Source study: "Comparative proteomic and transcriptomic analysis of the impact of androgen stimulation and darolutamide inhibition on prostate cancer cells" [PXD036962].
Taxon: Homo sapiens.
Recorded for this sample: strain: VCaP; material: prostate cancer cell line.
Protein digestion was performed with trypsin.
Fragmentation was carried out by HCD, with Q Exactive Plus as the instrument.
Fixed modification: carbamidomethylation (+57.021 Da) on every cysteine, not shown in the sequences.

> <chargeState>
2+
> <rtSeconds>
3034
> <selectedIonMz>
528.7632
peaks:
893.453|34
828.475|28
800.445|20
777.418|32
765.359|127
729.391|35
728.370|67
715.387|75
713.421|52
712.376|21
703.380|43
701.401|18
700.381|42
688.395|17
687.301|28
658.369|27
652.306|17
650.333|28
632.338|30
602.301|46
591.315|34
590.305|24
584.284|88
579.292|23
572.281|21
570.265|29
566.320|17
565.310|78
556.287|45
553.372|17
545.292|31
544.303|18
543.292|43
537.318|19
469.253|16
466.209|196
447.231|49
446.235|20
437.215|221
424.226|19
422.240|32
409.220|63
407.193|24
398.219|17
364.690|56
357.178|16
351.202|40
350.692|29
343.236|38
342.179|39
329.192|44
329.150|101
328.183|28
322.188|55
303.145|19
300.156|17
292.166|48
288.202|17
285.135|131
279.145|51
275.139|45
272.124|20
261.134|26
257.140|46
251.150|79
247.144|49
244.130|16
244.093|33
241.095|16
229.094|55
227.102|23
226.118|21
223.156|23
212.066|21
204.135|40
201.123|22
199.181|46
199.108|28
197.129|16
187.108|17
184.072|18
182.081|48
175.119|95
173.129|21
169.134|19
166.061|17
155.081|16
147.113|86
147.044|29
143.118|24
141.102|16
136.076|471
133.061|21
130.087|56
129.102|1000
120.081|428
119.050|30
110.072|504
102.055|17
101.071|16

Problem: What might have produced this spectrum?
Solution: YKDAIHFY (confidence 99%)

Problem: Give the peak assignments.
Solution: 182.081: y1 | 329.150: y2 | 466.209: y3 | 579.292: y4 | 650.333: y5 | 765.359: y6 | 893.453: y7 | 447.231: y7^2+ | 292.166: b2 | 407.193: b3 | 591.315: b5 | 728.370: b6 | 364.690: b6^2+ | 275.139: b2-17 | 700.381: a6 | 300.156: internal DAI | 322.188: internal AIH | 398.219: internal IHF | 437.215: internal DAIH | 469.253: internal AIHF | 110.072: imm H | 120.081: imm F | 136.076: imm Y